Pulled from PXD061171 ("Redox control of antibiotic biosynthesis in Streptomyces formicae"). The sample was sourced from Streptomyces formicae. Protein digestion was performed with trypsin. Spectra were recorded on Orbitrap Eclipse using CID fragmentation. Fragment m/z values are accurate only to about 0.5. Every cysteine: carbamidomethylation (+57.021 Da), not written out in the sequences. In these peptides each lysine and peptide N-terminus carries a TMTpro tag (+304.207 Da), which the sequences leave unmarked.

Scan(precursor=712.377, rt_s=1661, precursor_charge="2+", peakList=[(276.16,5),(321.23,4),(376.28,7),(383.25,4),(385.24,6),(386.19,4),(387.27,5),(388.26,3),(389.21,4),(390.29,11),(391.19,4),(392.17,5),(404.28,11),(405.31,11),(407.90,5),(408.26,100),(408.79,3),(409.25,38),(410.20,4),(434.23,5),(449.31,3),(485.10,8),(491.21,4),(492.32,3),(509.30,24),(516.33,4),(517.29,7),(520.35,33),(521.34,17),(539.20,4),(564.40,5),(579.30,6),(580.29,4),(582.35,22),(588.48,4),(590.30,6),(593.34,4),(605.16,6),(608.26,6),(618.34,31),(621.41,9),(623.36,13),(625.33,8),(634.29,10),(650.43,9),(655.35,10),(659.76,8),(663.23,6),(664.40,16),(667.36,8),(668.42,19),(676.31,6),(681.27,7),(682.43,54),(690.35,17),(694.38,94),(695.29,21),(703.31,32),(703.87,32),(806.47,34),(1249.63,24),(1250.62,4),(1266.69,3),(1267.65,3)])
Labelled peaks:
517.29: y(4)
618.34: y(5) +T
434.23: b(1) +E
590.30: b(2) +R
806.47: b(4) +TD
1249.63: b(8)
625.33: b(8)++
385.24: y(3)-H2O
703.87: parent-H2O++
1250.62: b(8) 13C
First choice: ERTDTNVER - 99%
Monoisotopic mass: 1422.7388 Da | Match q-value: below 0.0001 | Stretches of unproven order: T3-D4, N6-E8